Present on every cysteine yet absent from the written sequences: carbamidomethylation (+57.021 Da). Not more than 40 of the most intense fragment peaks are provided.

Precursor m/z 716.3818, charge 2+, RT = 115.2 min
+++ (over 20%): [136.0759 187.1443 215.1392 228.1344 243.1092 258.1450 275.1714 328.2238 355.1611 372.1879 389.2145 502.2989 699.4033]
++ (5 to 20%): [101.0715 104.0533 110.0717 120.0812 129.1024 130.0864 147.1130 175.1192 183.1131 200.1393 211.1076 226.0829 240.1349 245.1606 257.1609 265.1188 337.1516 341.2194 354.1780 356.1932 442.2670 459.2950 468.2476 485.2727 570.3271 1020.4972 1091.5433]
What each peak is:
mz,ion
101.07,immonium Q
129.10,y1-H2O
130.09,y1-NH3
147.11,y1
200.14,a2
211.11,b2-NH3
228.13,b2
341.22,b3
1020.50,y8
1091.54,y9
Candidates, best first:
#1 LNLAN(deam)TEITQWK (40%)
#2 LNLAN(deam)TEITWQK (20%)
#3 LNLANTEITQ(deam)WK (10%)

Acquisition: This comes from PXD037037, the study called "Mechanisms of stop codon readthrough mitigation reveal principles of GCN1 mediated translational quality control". The study's record names Caenorhabditis elegans and Homo sapiens. Digestion was done with trypsin. The mass spectrometer used was Q Exactive HF, with HCD as the fragmentation method.